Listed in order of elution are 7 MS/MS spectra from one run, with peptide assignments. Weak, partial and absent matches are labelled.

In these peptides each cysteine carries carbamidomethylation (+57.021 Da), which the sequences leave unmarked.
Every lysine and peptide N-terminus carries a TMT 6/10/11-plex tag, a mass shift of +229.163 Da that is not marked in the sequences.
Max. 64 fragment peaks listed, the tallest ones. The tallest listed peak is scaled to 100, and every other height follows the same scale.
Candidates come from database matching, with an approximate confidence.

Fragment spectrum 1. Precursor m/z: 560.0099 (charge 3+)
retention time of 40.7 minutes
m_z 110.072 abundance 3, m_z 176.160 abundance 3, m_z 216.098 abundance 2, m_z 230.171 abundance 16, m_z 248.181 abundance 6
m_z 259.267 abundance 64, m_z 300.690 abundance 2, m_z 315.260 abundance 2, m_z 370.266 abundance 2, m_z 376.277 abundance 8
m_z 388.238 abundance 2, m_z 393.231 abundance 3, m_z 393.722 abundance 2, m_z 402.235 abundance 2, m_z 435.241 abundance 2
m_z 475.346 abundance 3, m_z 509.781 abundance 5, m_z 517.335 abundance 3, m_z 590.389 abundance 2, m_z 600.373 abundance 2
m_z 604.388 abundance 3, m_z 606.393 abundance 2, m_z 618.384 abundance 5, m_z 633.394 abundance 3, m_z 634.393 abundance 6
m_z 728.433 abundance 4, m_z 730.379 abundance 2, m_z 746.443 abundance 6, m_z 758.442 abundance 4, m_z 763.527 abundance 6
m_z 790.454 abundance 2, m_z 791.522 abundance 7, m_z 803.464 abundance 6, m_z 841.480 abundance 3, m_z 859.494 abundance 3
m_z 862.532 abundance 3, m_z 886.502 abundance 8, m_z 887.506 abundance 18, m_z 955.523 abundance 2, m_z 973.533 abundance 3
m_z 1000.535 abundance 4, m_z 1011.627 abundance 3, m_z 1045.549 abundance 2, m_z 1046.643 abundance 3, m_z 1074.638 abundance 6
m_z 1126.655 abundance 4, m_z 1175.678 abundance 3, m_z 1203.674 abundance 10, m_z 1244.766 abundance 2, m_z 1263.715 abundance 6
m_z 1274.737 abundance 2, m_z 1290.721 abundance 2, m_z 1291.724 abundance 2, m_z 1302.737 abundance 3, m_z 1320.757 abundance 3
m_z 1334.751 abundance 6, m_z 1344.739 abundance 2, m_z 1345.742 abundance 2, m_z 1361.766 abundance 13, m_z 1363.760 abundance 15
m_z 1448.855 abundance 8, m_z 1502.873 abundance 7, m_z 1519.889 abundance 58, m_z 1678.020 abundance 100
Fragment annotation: y1+ +K at 376.277, y2+ +V at 475.346, y3+ +E at 604.388, y5+ +GE at 790.454, y6+ +P at 887.506, y7+ +K at 1244.766, b3+ +GFK at 791.522, b6+ +PGE at 1074.638, b7+ +E at 1203.674, a3+ at 763.527, a6+ at 1046.643, a7+ at 1175.678, p+ at 1678.020, whole tag at 230.171
What it could be:
  GFKPGEEVK (fairly high, 85%)

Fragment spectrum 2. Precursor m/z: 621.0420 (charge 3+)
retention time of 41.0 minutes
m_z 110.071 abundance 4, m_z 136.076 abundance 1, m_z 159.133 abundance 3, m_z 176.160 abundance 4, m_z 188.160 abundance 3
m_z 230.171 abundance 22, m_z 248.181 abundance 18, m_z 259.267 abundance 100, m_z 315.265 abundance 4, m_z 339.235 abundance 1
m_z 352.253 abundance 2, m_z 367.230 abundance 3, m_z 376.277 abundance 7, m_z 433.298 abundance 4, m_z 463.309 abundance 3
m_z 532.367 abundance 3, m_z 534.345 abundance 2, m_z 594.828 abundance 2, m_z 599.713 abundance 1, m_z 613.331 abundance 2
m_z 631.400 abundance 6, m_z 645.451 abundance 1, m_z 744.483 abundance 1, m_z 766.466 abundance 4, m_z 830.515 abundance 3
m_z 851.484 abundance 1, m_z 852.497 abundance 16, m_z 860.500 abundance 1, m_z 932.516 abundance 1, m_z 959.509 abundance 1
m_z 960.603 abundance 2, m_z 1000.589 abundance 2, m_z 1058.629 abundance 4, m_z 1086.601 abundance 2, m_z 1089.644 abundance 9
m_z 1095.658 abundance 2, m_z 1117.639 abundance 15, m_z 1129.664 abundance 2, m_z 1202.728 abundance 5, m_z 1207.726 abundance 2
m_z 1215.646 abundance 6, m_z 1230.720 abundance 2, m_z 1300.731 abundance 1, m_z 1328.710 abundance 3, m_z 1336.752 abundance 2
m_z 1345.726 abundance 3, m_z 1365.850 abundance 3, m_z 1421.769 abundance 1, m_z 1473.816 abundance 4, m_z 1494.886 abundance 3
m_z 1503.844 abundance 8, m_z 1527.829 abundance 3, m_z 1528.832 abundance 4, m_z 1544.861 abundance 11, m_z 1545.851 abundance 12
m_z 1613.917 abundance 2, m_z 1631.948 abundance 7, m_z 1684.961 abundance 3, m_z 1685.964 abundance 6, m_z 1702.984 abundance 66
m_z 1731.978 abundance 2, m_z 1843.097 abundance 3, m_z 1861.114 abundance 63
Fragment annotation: y1+ +K at 376.277, y2+ +S at 463.309, y3+ +A at 534.345, y4+ +P at 631.400, y5+ +I at 744.483, y8+ +KLE[Cation:Na] at 1365.850, y9+ +E at 1494.886, b1+ +H at 367.230, b5+ at 1117.639, b6+ +I at 1230.720, a1+ at 339.235, a5+ at 1089.644, a6+ at 1202.728, p+ at 1861.114, Imm-H at 110.071, whole tag at 230.171
What it could be:
  HEKLEIPASK and a sodium ion in place of a proton (+21.982 Da), position not fixed by the fragments (low, 40%)

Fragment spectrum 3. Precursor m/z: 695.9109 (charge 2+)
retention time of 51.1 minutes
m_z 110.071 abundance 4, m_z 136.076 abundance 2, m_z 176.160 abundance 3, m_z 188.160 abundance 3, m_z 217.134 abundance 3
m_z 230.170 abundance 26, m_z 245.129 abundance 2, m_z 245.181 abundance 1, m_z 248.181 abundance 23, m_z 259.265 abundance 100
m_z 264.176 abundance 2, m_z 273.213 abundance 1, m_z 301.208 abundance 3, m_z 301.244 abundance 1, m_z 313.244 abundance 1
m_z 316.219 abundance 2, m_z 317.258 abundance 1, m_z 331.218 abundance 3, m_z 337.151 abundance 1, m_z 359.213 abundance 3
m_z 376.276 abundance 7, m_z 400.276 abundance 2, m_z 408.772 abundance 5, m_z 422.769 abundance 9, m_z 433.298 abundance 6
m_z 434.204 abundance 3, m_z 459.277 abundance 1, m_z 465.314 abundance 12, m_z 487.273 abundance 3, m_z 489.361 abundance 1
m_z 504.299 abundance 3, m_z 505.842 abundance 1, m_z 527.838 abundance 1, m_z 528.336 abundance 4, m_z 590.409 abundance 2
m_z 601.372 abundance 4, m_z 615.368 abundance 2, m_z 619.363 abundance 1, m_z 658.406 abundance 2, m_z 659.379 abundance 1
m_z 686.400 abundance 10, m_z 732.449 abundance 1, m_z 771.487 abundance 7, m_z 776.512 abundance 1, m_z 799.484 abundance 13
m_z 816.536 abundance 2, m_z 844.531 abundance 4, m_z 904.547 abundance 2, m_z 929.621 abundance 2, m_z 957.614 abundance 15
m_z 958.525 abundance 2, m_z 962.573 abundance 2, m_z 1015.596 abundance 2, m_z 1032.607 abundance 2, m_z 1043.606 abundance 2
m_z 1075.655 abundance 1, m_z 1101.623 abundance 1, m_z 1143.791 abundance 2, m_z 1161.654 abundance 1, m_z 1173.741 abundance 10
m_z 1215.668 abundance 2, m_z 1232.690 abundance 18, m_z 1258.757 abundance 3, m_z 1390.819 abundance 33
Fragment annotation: y1+ +K at 376.276, y2+ +G at 433.298, y4+ +AN[Deamidated] at 619.363, y5+ +L at 732.449, b1+ +A at 301.208, b2+ +V at 400.276, b3+ +Q at 528.336, b4+ +M at 659.379, b7+ +LAN[Deamidated] at 958.525, a1+ at 273.213, p+ at 1390.819, whole tag at 230.170
What it could be:
  AVQMLAN[Deamidated]GK (fairly high, 85%)

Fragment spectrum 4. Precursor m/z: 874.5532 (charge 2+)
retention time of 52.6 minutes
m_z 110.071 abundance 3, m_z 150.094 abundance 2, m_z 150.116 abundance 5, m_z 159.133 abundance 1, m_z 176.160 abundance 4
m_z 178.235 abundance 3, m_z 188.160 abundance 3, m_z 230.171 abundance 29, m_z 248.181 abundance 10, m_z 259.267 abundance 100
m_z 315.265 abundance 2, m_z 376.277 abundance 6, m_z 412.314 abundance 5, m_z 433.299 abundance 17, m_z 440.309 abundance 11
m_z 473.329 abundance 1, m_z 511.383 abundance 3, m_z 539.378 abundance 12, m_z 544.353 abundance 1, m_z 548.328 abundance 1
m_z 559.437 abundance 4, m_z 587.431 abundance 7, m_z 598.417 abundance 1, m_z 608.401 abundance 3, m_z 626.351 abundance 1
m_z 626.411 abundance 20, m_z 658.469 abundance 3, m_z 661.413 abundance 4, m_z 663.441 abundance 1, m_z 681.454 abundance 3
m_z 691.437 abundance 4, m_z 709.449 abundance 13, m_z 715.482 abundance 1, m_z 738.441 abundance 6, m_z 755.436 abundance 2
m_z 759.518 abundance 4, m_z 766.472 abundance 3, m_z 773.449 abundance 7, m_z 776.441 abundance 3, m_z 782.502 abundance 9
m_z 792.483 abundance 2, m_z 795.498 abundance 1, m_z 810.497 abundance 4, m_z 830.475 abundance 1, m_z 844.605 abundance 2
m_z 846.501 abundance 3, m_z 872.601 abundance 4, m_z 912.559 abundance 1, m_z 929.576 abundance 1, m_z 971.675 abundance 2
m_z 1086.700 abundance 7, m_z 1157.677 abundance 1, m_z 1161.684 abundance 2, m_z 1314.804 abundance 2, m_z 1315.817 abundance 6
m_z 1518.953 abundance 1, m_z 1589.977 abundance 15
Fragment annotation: y1+ +K at 376.277, y2+ +G at 433.299, y3+ +D at 548.328, y4+ +I at 661.413, y5+ +D at 776.441, b1+ +K at 587.431, b2+ +A at 658.469, b3+ +T at 759.518, b4+ +L at 872.601, b5+ +V at 971.675, b6+ +D at 1086.700, b8+ +ID at 1314.804, a1+ at 559.437, a4+ at 844.605, whole tag at 230.171, b8+ isotope at 1315.817
What it could be:
  KATLVDIDGK isolated at M+1 (high, 99%)

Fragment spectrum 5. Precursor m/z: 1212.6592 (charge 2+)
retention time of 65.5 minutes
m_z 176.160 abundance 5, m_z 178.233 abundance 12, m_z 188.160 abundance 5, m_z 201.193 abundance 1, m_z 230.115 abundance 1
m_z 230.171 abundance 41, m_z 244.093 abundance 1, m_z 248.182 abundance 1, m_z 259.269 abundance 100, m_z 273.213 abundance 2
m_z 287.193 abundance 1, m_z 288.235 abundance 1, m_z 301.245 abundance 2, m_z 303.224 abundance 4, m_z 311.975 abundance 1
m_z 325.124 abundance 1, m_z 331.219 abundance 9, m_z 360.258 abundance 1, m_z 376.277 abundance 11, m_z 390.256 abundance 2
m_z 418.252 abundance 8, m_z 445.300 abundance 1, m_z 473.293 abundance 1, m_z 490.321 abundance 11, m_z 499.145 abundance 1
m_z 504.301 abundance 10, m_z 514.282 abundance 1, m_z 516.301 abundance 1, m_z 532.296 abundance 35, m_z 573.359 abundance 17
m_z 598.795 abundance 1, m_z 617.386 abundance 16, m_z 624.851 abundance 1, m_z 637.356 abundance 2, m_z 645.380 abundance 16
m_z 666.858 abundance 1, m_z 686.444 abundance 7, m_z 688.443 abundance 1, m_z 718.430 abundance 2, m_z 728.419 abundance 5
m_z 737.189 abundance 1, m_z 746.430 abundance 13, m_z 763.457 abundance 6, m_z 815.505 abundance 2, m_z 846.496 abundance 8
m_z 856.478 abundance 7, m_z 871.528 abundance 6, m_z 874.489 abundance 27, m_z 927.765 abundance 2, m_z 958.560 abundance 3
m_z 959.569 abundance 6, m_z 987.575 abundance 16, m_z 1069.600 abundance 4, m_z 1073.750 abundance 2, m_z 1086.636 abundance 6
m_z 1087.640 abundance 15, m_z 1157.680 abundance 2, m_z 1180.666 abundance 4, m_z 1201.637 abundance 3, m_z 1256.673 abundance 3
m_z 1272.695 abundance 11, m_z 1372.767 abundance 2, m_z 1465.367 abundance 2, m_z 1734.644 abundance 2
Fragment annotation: y1+ +K at 376.277, y2+ +N at 490.321, y3+ +M[Oxidation] at 637.356, b1+ +T at 331.219, b2+ +S at 418.252, b3+ +N at 532.296, b4+ +I at 645.380, b5+ +T at 746.430, b6+ +Q at 874.489, b7+ +L at 987.575, b8+ +V at 1086.636, b9+ +A at 1157.680, b10+ +D at 1272.695, y2-NH3+ at 473.293, y3-CH4SO+ at 573.359, y4-CH4SO+ at 686.444, y6-CH4SO+ at 871.528, y7-CH4SO+ at 958.560, y9-CH4SO+ at 1201.637, b3-H2O+ at 514.282, b5-H2O+ at 728.419, b6-H2O+ at 856.478, a1+ at 303.224, a2+ at 390.256, a3+ at 504.301, a4+ at 617.386, a5+ at 718.430, a6+ at 846.496, TQ internal at 230.115, DQ internal at 244.093, whole tag at 230.171, y7-CH4SO+ isotope at 959.569, b8+ isotope at 1087.640
What it could be:
  TSNITQLVADQSGQIM[Oxidation]NK isolated at M+2 (high, 98%)

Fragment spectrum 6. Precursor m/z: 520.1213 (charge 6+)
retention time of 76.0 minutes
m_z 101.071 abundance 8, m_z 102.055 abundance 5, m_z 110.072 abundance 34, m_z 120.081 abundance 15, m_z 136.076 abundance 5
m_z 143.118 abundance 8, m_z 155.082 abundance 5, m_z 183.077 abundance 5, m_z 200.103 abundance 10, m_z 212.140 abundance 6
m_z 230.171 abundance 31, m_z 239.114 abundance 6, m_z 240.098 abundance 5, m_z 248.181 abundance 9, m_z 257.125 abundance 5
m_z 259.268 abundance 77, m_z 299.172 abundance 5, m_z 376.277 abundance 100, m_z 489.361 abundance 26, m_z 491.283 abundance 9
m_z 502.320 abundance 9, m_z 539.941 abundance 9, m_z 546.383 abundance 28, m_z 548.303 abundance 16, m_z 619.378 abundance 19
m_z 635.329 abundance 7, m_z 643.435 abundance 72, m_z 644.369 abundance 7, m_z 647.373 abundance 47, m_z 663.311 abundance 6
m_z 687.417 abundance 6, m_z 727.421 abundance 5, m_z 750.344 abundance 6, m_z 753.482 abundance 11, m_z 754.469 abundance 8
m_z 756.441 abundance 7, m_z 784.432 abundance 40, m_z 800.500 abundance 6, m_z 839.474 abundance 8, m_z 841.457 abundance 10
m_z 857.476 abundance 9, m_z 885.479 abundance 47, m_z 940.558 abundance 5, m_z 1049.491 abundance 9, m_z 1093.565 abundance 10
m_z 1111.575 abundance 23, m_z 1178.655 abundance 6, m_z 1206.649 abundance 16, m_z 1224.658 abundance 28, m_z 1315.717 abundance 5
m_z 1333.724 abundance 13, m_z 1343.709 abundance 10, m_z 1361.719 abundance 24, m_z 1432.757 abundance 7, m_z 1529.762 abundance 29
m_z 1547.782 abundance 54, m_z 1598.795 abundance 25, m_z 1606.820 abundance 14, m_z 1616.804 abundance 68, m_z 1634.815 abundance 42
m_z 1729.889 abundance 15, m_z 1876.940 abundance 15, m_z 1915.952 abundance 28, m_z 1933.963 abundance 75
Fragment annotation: y1+ +K at 376.277, y2+ +I at 489.361, y3+ +G at 546.383, y4+ +P at 643.435, b3+ +FGG at 491.283, b4+ +G at 548.303, b5+ +V at 647.373, b6+ +H at 784.432, b7+ +T at 885.479, b9+ +PE at 1111.575, b10+ +L at 1224.658, b11+ +H at 1361.719, b12+ +A at 1432.757, b13+ +D at 1547.782, b14+ +S at 1634.815, b16+ +LE at 1876.940, b17+ +G at 1933.963, y5-NH3+ at 754.469, b9-H2O+ at 1093.565, b10-H2O+ at 1206.649, b11-H2O+ at 1343.709, b13-H2O+ at 1529.762, b14-H2O+ at 1616.804, b15-H2O+ at 1729.889, b17-H2O+ at 1915.952, a5+ at 619.378, a6+ at 756.441, a11+ at 1333.724, a14+ at 1606.820, PG internal at 155.082, AQ internal at 200.103, HT internal at 239.114, QQ internal at 257.125, VAQ internal at 299.172, PELHAD internal at 663.311, Imm-Q at 101.071, Imm-E at 102.055, Imm-H at 110.072, Imm-F at 120.081, whole tag at 230.171
What it could be:
  FGGGVHTPELHADSLEGLVAQQPGIK (high, 99%)

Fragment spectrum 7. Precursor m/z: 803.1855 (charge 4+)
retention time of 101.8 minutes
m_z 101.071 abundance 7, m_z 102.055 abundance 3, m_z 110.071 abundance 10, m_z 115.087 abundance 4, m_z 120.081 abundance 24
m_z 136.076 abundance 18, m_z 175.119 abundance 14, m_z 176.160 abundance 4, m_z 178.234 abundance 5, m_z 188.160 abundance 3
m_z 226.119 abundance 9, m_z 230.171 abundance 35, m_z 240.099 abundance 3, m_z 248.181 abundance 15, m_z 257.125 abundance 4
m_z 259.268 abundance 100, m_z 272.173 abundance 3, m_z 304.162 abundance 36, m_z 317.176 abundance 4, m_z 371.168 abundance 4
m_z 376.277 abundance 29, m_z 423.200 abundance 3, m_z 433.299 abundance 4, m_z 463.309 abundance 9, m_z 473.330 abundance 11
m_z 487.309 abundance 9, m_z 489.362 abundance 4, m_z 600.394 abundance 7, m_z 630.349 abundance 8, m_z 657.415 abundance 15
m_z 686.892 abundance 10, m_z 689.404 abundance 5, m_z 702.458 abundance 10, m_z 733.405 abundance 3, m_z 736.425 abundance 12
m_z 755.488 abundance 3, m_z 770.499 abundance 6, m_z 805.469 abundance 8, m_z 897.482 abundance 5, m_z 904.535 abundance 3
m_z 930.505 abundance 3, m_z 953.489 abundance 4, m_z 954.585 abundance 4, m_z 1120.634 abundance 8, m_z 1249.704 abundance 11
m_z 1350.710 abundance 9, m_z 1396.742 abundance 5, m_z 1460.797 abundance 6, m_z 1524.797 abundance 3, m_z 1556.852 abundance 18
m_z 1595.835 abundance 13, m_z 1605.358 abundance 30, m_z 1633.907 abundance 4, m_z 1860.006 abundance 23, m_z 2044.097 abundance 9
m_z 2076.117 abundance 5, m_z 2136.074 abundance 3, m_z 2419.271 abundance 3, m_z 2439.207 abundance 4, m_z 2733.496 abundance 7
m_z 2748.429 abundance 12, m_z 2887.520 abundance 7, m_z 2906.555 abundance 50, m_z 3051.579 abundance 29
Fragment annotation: y1+ +R at 175.119, y2+ +E at 304.162, y14+ at 1860.006, y14++ at 930.505, b3+ +SGL at 487.309, b4+ +L at 600.394, b5+ +G at 657.415, b6+ +I at 770.499, b12+ at 1350.710, b18+ at 2076.117, b24+ at 2906.555, p++ at 1605.358, Imm-E at 102.055, Imm-F at 120.081, whole tag at 230.171
What it could be:
  SGLLGISGFSSDLRDIVEATKEGN[Deamidated]ER (fairly high, 90%)

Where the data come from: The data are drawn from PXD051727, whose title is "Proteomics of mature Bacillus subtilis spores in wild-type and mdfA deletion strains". Sample species: Bacillus subtilis PY79. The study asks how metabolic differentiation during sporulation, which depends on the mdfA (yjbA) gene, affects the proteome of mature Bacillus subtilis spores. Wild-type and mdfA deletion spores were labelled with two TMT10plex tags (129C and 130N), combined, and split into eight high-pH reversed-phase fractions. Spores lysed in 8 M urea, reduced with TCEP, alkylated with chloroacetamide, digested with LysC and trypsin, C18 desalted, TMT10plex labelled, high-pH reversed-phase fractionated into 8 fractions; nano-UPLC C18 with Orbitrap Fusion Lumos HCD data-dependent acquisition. Experimental condition: strain: PY79; material: mature spores; extract: high pH reversed-phase peptide fraction; fraction: 5. The peptides come from proteins digested with trypsin.